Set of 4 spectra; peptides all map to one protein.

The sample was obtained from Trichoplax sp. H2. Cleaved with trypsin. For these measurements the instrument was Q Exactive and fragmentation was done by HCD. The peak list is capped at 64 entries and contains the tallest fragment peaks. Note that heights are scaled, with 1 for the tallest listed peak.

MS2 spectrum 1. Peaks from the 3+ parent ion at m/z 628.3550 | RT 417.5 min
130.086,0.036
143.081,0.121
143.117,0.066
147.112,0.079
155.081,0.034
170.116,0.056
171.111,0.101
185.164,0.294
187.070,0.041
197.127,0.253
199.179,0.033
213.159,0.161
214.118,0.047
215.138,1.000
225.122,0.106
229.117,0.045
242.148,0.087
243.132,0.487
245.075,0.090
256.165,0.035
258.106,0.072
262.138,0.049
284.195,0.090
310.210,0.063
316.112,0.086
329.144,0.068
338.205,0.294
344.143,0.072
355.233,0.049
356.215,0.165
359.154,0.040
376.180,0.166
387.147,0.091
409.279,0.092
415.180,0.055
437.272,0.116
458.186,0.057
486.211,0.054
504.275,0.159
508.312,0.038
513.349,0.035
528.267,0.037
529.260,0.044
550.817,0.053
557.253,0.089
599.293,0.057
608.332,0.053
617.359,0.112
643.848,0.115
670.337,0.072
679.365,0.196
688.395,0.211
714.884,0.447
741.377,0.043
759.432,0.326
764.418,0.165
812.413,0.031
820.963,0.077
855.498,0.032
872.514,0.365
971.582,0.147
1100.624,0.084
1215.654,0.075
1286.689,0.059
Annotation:
| m/z | ion |
|---|---|
| 147.112 | y1 |
| 262.138 | y2 |
| 376.180 | y3 |
| 504.275 | y4 |
| 617.359 | y5 |
| 688.395 | y6 |
| 759.432 | y7 |
| 872.514 | y8 |
| 971.582 | y9 |
| 1100.624 | y10 |
| 550.817 | y10^2 |
| 1215.654 | y11 |
| 608.332 | y11^2 |
| 1286.689 | y12 |
| 643.848 | y12^2 |
| 679.365 | y13^2 |
| 714.884 | y14^2 |
| 764.418 | y15^2 |
| 820.963 | y16^2 |
| 243.132 | b2 |
| 356.215 | b3 |
| 130.086 | y1-NH3 |
| 359.154 | y3-NH3 |
| 225.122 | b2-H2O |
| 338.205 | b3-H2O |
| 437.272 | b4-H2O |
| 508.312 | b5-H2O |
| 215.138 | a2 |
| 143.081 | internal-AA |
| 143.117 | internal-VA-CO |
| 171.111 | internal-VA |
| 185.164 | internal-LV-CO |
| 187.070 | internal-AD |
| 213.159 | internal-LV |
| 214.118 | internal-AAA |
| 229.117 | internal-EV |
| 242.148 | internal-VAA |
| 245.075 | internal-DE |
| 256.165 | internal-LAA |
| 258.106 | internal-AAD |
| 284.195 | internal-LVA |
| 316.112 | internal-ADE |
| 329.144 | internal-AAAD |
| 344.143 | internal-DEV |
| 355.233 | internal-LVAA |
| 387.147 | internal-AADE |
| 415.180 | internal-ADEV |
Top candidate: EILVAAADEVLAALKNDK [99%]

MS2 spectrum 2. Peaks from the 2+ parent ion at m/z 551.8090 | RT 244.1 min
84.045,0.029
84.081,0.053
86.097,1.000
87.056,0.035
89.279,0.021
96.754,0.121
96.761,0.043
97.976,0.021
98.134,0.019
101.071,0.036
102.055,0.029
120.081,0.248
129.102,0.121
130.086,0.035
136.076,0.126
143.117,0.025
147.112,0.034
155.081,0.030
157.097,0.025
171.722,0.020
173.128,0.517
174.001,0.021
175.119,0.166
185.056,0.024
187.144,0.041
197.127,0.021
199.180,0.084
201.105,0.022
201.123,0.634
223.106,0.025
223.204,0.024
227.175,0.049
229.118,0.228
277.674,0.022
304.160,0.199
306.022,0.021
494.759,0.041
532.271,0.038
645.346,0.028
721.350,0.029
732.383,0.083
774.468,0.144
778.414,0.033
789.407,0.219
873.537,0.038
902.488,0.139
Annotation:
| m/z | ion |
|---|---|
| 175.119 | y1 |
| 304.160 | y2 |
| 532.271 | y4 |
| 645.346 | y5 |
| 732.383 | y6 |
| 789.407 | y7 |
| 902.488 | y8 |
| 201.123 | b2 |
| 173.128 | a2 |
| 199.180 | internal-LL-CO |
| 227.175 | internal-LL |
| 229.118 | internal-LD |
| 84.045 | Imm-E-H2O |
| 86.097 | Imm-L/I |
| 102.055 | Imm-E |
Top candidate: SLLGSILDER [99%]

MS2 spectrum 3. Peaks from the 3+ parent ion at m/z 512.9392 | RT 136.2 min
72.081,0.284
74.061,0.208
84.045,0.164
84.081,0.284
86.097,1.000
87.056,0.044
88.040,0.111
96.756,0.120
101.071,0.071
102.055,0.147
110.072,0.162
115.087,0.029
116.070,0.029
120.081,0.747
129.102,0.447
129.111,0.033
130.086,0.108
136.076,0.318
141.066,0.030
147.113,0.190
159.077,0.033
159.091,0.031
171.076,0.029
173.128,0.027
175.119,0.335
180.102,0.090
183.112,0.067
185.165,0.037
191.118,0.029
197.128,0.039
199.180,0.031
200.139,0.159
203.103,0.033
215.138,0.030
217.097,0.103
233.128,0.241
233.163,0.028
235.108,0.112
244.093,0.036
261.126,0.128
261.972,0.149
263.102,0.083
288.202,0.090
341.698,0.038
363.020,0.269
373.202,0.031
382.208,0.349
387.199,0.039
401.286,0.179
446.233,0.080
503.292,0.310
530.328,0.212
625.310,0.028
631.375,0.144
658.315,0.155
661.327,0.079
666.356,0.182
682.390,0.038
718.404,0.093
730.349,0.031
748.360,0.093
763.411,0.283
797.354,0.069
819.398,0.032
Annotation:
| m/z | ion |
|---|---|
| 175.119 | y1 |
| 288.202 | y2 |
| 401.286 | y3 |
| 530.328 | y4 |
| 631.375 | y5 |
| 718.404 | y6 |
| 661.327 | b5 |
| 748.360 | b6 |
| 819.398 | b7 |
| 625.310 | b11^2 |
| 730.349 | b6-H2O |
| 233.163 | a2 |
| 74.061 | Imm-T |
| 84.045 | Imm-E-H2O |
| 86.097 | Imm-L/I |
| 88.040 | Imm-D |
| 102.055 | Imm-E |
| 120.081 | Imm-F |
Top candidate: FLREDSASTEILR [99%]

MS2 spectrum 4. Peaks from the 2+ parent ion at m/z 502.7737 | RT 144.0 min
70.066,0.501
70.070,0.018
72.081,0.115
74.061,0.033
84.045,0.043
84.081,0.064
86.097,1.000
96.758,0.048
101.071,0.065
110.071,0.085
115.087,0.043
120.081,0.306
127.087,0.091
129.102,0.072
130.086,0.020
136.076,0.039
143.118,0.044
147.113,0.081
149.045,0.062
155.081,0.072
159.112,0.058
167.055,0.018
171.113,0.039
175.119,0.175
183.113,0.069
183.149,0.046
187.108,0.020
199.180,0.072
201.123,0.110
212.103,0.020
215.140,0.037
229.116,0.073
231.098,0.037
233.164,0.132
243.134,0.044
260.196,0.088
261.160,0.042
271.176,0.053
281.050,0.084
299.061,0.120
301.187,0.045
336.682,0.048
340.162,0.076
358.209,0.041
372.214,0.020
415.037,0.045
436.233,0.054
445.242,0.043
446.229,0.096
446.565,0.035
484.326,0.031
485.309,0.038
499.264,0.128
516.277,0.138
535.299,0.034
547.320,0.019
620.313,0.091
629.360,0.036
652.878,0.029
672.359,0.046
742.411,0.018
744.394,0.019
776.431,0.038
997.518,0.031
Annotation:
| m/z | ion |
|---|---|
| 147.113 | y1 |
| 301.187 | y3 |
| 358.209 | y4 |
| 445.242 | y5 |
| 516.277 | y6 |
| 629.360 | y7 |
| 776.431 | y8 |
| 446.229 | y9^2 |
| 229.116 | b2 |
| 129.102 | y1-H2O |
| 130.086 | y1-NH3 |
| 187.108 | y2-NH3 |
| 201.123 | a2 |
| 127.087 | internal-GP-CO |
| 155.081 | internal-GP |
| 212.103 | internal-GPG |
| 233.164 | internal-FI-CO |
| 261.160 | internal-FI |
| 70.066 | Imm-P |
| 84.081 | Imm-K-NH3 |
| 86.097 | Imm-L/I |
| 120.081 | Imm-F |
Top candidate: LDFIASGPGK [99%]
Probable co-eluting peptide: LGPGGQPIDHVFNR, 3+, precursor 502.93. Ions: b2 171.113, y1 175.119, y3 436.233, y4 535.299, y5 672.359, y8 997.518

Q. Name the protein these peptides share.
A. U5 small nuclear ribonucleoprotein 200 kDa helicase (TRIADDRAFT_51100, B3SBW2, Trichoplax adhaerens).